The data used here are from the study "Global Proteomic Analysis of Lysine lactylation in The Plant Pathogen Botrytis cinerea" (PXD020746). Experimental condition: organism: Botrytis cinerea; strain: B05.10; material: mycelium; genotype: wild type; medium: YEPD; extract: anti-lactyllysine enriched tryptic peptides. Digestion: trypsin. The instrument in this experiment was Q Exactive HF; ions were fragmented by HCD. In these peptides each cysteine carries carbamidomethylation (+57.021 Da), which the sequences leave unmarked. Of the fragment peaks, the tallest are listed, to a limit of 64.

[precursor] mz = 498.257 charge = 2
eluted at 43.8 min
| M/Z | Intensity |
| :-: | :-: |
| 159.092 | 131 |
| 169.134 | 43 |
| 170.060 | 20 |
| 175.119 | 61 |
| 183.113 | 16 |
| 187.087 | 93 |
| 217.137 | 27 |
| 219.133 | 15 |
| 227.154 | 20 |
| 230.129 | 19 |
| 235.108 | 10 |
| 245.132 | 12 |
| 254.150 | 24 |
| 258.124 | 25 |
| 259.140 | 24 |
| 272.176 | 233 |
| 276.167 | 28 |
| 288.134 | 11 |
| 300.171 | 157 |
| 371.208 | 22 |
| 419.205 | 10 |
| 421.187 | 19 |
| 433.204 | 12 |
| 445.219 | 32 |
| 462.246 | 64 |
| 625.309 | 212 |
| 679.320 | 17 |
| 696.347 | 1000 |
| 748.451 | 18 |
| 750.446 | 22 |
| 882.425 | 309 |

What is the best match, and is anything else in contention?
1) IWAYWTR (prob. 99%)

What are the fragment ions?
159.092 immonium W, 175.119 y1, 230.129 internal WA-CO, 235.108 internal AY, 258.124 internal WA, 259.140 y2-NH3, 272.176 a2, 276.167 y2, 288.134 internal WT, 300.171 b2, 371.208 b3, 421.187 internal WAY, 433.204 y6-NH3^2, 445.219 y3-NH3, 462.246 y3, 625.309 y4, 679.320 y5-NH3, 696.347 y5, 882.425 y6

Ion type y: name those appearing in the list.
y1, y2, y3, y4, y5 and y6.